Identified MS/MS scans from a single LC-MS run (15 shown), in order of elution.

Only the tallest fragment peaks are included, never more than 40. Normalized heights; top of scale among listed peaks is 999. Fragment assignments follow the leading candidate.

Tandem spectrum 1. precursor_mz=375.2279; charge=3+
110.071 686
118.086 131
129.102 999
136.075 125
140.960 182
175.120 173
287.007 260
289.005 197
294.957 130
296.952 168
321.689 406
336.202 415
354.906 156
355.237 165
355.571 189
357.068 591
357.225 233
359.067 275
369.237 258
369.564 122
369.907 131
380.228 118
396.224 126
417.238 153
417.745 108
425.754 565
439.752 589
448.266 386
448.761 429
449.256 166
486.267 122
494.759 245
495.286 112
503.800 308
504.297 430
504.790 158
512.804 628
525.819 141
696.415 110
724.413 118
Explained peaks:
118.086  y1 +V
357.225  b3 +RSI
486.267  b4 +E
321.689  b5 2+ +R
439.752  b7 2+ +VH
503.800  b8 2+ +K
724.413  b6-NH3
495.286  b8-NH3 2+
110.071  imm. H
What it could be:
- RSIERVHKV (prob. 99%)
Modifications: none | Precursor mass error: -0.3 ppm | Explained intensity: 25% | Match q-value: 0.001 | Protein's organism: Homo sapiens | Precursor neutral mass: 1122.662 Da

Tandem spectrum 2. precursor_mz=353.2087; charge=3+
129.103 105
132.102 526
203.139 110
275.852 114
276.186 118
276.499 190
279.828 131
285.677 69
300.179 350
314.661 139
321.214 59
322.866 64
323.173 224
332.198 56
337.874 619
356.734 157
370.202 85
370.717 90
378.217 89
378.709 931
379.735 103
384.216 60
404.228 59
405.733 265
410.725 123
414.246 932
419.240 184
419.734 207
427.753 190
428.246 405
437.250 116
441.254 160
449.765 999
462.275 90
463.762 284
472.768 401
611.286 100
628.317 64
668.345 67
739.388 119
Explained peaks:
132.102  y1 +L
203.139  y2 +A
628.317  b5
314.661  b5 2+
378.709  b6 2+ +K
428.246  b7 2+ +V
463.762  b8 2+ +A
611.286  b5-NH3
739.388  b6-NH3
419.240  b7-H2O 2+
419.734  b7-NH3 2+
414.246  int. ERK
What it could be:
- ADRERKVAL (prob. 99%)
Modifications: none | Precursor mass error: +0.3 ppm | Explained intensity: 44% | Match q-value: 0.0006 | Protein's organism: Homo sapiens | Precursor neutral mass: 1056.604 Da

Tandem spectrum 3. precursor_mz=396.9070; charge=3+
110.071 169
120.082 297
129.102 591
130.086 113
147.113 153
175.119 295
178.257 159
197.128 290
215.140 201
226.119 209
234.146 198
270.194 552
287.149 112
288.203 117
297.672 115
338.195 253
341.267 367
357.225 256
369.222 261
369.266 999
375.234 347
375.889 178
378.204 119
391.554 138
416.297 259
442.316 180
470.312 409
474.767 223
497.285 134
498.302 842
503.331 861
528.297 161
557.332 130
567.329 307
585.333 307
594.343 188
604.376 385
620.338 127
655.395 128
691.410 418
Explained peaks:
147.113  y1 +K
416.297  y3 +LR
503.331  y4 +S
604.376  y5 +T
691.410  y6 +S
270.194  b2 +RL
369.266  b3 +V
498.302  b4 +E
585.333  b5 +S
129.102  y1-H2O
130.086  y1-NH3
567.329  b5-H2O
378.204  b7-H2O 2+
341.267  a3
357.225  int. SLR
What it could be:
- RLVESTSLRK (prob. 99%)
Modifications: none | Precursor mass error: +0.5 ppm | Explained intensity: 57% | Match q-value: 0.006 | Protein's organism: Homo sapiens | Precursor neutral mass: 1187.699 Da

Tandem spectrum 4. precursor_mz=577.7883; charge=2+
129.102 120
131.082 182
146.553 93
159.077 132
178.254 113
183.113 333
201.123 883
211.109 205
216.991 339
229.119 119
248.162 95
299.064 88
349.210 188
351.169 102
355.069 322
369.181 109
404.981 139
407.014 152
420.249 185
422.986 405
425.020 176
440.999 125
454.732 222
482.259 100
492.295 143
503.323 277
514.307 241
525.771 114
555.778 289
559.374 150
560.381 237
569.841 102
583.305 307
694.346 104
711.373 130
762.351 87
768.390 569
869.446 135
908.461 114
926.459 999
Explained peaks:
248.162  y2 +TK
349.210  y3 +T
420.249  y4 +A
583.305  y5 +Y
711.373  y6 +Q
768.390  y7 +G
869.446  y8 +T
926.459  y9 +G
229.119  b2 +EV
129.102  y1-H2O
694.346  y6-NH3
908.461  y9-H2O
454.732  y9-H2O 2+
211.109  b2-H2O
369.181  b4-H2O
201.123  a2
131.082  int. GT-CO
159.077  int. GT
What it could be:
- EVGTGQYATTK (prob. 99%)
Modifications: none | Precursor mass error: +0.5 ppm | Explained intensity: 54% | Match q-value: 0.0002 | Protein's organism: Homo sapiens | Precursor neutral mass: 1153.562 Da

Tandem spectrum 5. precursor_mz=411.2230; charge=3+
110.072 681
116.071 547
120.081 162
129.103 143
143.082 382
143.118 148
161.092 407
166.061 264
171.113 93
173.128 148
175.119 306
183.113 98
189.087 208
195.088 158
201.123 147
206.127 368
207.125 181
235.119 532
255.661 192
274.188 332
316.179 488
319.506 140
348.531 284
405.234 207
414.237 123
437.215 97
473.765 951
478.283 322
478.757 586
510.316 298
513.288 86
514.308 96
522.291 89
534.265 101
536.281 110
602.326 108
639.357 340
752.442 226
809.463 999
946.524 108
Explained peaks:
175.119  y1 +R
274.188  y2 +V
206.127  y3 2+ +H
510.316  y4 +V
255.661  y4 2+
639.357  y5 +E
752.442  y6 +L
809.463  y7 +G
405.234  y7 2+
946.524  y8 +H
473.765  y8 2+
316.179  y8 3+
522.291  y9 2+ +P
348.531  y9 3+
189.087  b2 +ST
513.288  y9-H2O 2+
161.092  a2
143.118  int. GL-CO
171.113  int. GL
195.088  int. HG
207.125  int. PH-CO
235.119  int. PH
437.215  int. HGLE
534.265  int. PHGLE
110.072  imm. H
What it could be:
- STPHGLEVHVR (prob. 99%)
Modifications: none | Precursor mass error: +0.2 ppm | Explained intensity: 70% | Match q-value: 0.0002 | Precursor neutral mass: 1230.647 Da

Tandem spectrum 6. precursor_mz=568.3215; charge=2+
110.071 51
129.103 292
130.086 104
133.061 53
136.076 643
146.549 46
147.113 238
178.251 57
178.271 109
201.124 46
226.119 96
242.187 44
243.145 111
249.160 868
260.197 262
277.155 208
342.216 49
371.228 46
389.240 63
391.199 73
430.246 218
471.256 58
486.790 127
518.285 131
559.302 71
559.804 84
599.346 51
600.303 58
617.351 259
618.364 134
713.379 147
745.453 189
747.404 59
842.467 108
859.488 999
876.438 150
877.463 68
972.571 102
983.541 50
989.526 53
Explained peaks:
147.113  y1 +K
260.197  y2 +L
389.240  y3 +E
518.285  y4 +E
617.351  y5 +V
745.453  y6 +K
859.488  y7 +N
430.246  y7 2+
972.571  y8 +I
486.790  y8 2+
277.155  b2 +YI
391.199  b3 +N
618.364  b5 +KV
747.404  b6 +E
876.438  b7 +E
989.526  b8 +L
129.103  y1-H2O
130.086  y1-NH3
242.187  y2-H2O
371.228  y3-H2O
599.346  y5-H2O
842.467  y7-NH3
249.160  a2
559.804  parent-NH3 2+
243.145  int. NK
342.216  int. NKV
471.256  int. NKVE
136.076  imm. Y
What it could be:
- YINKVEELK (prob. 99%)
Modifications: none | Precursor mass error: -0.0 ppm | Explained intensity: 87% | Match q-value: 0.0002 | Protein's organism: Homo sapiens | Precursor neutral mass: 1134.628 Da

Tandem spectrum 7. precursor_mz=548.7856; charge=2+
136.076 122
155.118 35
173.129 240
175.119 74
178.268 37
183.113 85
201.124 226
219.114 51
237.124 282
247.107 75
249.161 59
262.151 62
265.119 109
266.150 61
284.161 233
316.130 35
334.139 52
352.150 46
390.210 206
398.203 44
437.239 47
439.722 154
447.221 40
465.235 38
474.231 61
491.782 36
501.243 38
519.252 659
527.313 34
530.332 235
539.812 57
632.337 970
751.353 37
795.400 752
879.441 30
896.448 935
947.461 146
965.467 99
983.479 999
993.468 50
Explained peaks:
175.119  y1 +R
262.151  y2 +S
390.210  y3 +Q
519.252  y4 +E
632.337  y5 +I
795.400  y6 +Y
398.203  y6 2+
896.448  y7 +T
983.479  y8 +S
201.124  b2 +IS
465.235  b4 +TY
501.243  y4-H2O
439.722  y7-H2O 2+
965.467  y8-H2O
183.113  b2-H2O
284.161  b3-H2O
447.221  b4-H2O
173.129  a2
437.239  a4
237.124  int. TY-CO
247.107  int. TY-H2O
265.119  int. TY
334.139  int. STY-H2O
352.150  int. STY
136.076  imm. Y
What it could be:
- ISTYIEQSR (prob. 99%)
Modifications: none | Precursor mass error: +0.6 ppm | Explained intensity: 87% | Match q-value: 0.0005 | Protein's organism: Homo sapiens | Precursor neutral mass: 1095.557 Da

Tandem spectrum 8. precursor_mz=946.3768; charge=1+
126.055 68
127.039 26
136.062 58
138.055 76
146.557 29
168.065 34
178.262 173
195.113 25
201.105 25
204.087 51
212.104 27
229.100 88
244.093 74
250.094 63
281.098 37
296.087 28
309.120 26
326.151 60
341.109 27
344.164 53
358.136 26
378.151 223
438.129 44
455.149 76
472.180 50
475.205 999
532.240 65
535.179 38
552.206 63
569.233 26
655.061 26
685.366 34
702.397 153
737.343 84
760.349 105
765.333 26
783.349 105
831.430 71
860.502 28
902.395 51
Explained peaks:
281.098  y2 +MM
378.151  y3 +P
475.205  y4 +P
244.093  b2 +NE
358.136  b3 +N
472.180  b4 +N
569.233  b5 +P
455.149  b4-NH3
552.206  b5-NH3
195.113  int. PP
201.105  int. PM-CO
212.104  int. NP
229.100  int. PM
326.151  int. PPM
What it could be:
- NENNPPMM (prob. 99%)
Modifications: none | Precursor mass error: +1.1 ppm | Explained intensity: 54% | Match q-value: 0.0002 | Protein's organism: Homo sapiens | Precursor neutral mass: 945.370 Da

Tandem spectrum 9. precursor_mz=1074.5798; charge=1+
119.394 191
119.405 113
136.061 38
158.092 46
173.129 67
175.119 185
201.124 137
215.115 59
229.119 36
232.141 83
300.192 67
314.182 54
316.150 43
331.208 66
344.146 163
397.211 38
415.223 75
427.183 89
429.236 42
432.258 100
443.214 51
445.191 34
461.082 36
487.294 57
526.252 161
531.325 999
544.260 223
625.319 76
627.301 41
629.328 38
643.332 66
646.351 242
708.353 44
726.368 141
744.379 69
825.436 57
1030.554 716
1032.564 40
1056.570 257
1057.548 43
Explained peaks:
175.119  y1 +R
232.141  y2 +G
331.208  y3 +V
432.258  y4 +T
531.325  y5 +V
646.351  y6 +D
201.124  b2 +TV
300.192  b3 +V
429.236  b4 +E
544.260  b5 +D
643.332  b6 +V
744.379  b7 +T
629.328  y6-NH3
526.252  b5-H2O
625.319  b6-H2O
726.368  b7-H2O
825.436  b8-H2O
173.129  a2
1056.570  parent-H2O
1057.548  parent-NH3
229.119  int. VE
316.150  int. DVT
344.146  int. VED
415.223  int. DVTV
443.214  int. VVED
445.191  int. EDVT
What it could be:
- TVVEDVTVGR (prob. 99%)
Modifications: none | Precursor mass error: +0.8 ppm | Explained intensity: 69% | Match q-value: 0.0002 | Protein's organism: Homo sapiens | Precursor neutral mass: 1073.573 Da

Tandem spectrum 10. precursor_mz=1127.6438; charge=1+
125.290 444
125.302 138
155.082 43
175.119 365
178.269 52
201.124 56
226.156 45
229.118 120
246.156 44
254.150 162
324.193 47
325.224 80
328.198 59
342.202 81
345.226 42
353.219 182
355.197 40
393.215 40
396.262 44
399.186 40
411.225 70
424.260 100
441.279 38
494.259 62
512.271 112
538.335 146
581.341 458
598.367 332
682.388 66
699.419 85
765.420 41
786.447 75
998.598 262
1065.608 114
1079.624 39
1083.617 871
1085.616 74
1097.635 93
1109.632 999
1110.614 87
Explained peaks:
175.119  y1 +R
246.156  y2 +A
345.226  y3 +V
598.367  y6 +PGV
699.419  y7 +T
786.447  y8 +S
998.598  y10 +VI
229.118  b2 +EV
342.202  b3 +I
581.341  y6-NH3
682.388  y7-NH3
512.271  b5-H2O
765.420  b8-H2O
201.124  a2
1109.632  parent-H2O
1110.614  parent-NH3
155.082  int. PG
254.150  int. PGV
353.219  int. PGVV
355.197  int. TPGV
What it could be:
- EVISTPGVVAR (prob. 99%)
Modifications: none | Precursor mass error: +1.7 ppm | Explained intensity: 58% | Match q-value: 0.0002 | Protein's organism: Homo sapiens | Precursor neutral mass: 1126.637 Da

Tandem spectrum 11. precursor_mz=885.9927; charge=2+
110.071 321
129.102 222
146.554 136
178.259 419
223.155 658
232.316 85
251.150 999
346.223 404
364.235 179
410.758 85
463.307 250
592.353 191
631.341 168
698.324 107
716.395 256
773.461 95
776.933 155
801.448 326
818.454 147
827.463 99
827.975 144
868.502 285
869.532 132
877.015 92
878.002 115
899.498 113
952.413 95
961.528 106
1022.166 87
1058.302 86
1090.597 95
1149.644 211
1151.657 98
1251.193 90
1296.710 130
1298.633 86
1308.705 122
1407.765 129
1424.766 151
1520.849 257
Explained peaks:
1308.705  y11
1407.765  y12 +V
1520.849  y13 +L
251.150  b2 +HL
364.235  b3 +L
463.307  b4 +V
592.353  b5 +E
1149.644  b10
1296.710  b11 +F
1424.766  b12 +Q
776.933  b13 2+ +K
827.463  b14 2+ +T
346.223  b3-H2O
818.454  b14-H2O 2+
223.155  a2
110.071  imm. H
What it could be:
- HLLVESKNLDFQKTV (prob. 99%)
Modifications: none | Precursor mass error: +1.8 ppm | Explained intensity: 56% | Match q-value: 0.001 | Protein's organism: Homo sapiens | Precursor neutral mass: 1769.971 Da

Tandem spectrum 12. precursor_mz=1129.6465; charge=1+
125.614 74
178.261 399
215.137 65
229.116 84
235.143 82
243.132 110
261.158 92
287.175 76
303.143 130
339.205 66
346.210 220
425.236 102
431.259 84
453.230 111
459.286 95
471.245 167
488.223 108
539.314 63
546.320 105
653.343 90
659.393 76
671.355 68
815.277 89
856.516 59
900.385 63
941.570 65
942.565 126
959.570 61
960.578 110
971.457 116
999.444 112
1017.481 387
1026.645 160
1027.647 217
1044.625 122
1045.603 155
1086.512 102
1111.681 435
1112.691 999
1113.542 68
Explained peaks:
346.210  y3 +AQK
459.286  y4 +I
546.320  y5 +S
659.393  y6 +I
243.132  b2 +EL
471.245  b4 +ID
671.355  b6 +IS
653.343  b6-H2O
215.137  a2
What it could be:
- ELIDISIAQK (prob. 98%)
Modifications: none | Precursor mass error: +0.2 ppm | Explained intensity: 17% | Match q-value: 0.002 | Protein's organism: Homo sapiens | Precursor neutral mass: 1128.639 Da

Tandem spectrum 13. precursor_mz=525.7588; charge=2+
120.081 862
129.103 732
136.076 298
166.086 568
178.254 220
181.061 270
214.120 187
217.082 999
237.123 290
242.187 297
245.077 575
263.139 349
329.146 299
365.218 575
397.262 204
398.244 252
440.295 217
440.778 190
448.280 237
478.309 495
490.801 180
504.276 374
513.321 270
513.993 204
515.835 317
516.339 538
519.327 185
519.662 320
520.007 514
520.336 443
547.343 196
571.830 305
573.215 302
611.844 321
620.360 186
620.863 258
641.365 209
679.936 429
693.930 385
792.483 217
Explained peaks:
166.086  y1 +F
237.123  y2 +A
365.218  y3 +K
245.077  b2 +DE
573.215  b5 +DNV
217.082  a2
329.146  int. DNV
120.081  imm. F
What it could be:
- DEDNVLKAF (prob. 99%)
Modifications: none | Precursor mass error: +0.1 ppm | Explained intensity: 31% | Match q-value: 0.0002 | Protein's organism: Homo sapiens | Precursor neutral mass: 1049.503 Da

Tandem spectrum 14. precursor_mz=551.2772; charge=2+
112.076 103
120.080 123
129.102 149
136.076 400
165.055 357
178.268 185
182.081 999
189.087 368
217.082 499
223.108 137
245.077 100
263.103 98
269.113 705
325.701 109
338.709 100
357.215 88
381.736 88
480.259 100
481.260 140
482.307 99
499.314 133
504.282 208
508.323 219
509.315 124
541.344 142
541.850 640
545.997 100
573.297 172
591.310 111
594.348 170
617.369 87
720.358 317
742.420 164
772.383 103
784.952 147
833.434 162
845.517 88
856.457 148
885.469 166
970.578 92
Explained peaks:
182.081  y1 +Y
269.113  y2 +S
772.383  y6
885.469  y7 +I
217.082  b2 +SE
573.297  b5 +IKD
720.358  b6 +F
833.434  b7 +L
189.087  a2
263.103  int. DF
357.215  int. IKD
504.282  int. IKDF
120.080  imm. F
136.076  imm. Y
What it could be:
- SEIKDFLSY (prob. 99%)
Modifications: none | Precursor mass error: +0.8 ppm | Explained intensity: 52% | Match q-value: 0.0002 | Protein's organism: Homo sapiens | Precursor neutral mass: 1100.540 Da

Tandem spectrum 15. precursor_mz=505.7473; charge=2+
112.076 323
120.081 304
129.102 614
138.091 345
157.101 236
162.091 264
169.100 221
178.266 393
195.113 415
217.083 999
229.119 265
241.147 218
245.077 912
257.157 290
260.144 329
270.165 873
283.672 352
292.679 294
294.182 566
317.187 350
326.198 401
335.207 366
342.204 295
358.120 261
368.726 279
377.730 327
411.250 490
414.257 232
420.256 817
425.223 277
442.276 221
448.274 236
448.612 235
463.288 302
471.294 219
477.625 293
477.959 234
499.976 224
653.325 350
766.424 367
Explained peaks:
294.182  y2 +KF
425.223  y3 +M
766.424  y6 +LDI
245.077  b2 +DE
217.083  a2
342.204  int. LDI
120.081  imm. F
What it could be:
- DELDIMKF (prob. 99%)
Modifications: none | Precursor mass error: +1.0 ppm | Explained intensity: 25% | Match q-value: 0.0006 | Protein's organism: Homo sapiens | Precursor neutral mass: 1009.480 Da

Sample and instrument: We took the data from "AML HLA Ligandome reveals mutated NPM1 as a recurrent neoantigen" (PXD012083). The analysed material came from Homo sapiens. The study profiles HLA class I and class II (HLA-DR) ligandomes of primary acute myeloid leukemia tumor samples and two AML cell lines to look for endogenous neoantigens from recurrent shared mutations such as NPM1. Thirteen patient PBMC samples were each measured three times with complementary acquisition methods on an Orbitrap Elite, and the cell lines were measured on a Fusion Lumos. Experimental condition: clinical group: acute myeloid leukemia; extract: HLA-bound peptides (immunoprecipitation). There was no protease digestion in this experiment. Fragmentation | HCD.